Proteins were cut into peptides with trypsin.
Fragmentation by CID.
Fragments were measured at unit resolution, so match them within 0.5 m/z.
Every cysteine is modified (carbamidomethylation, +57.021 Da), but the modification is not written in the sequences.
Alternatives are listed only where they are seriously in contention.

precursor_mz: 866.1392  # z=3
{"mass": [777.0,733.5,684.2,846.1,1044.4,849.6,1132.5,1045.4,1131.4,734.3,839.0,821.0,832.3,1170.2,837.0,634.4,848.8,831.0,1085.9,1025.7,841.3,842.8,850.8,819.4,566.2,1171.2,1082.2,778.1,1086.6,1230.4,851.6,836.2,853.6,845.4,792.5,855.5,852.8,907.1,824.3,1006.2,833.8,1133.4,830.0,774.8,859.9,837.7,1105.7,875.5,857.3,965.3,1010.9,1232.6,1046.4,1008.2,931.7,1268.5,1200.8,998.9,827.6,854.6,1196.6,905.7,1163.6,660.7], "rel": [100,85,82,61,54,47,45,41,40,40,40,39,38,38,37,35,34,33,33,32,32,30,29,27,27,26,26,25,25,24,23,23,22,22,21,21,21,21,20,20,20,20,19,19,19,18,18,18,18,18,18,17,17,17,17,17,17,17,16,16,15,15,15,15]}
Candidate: AGAAPNPIFDIEAVVSPTSVLLTWK (confidence 90%)
Mods: none; Monoisotopic mass: 2595.3948 Da; Mass error: +0.4 ppm; Intensity explained: 36%; Bonds covered: 9 of 24; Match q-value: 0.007; Precursor neutral mass: 2595.396 Da
Ions assigned: {"566.2": "y10++", "634.4": "b13++", "684.2": "b14++", "733.5": "b15++", "777.0": "b16++", "846.1": "y7", "1025.7": "b21++", "1044.4": "y9", "1045.4": "y9 13C", "1082.2": "b22++", "1131.4": "y10", "1132.5": "b23++", "1163.6": "y21++", "1230.4": "y11"}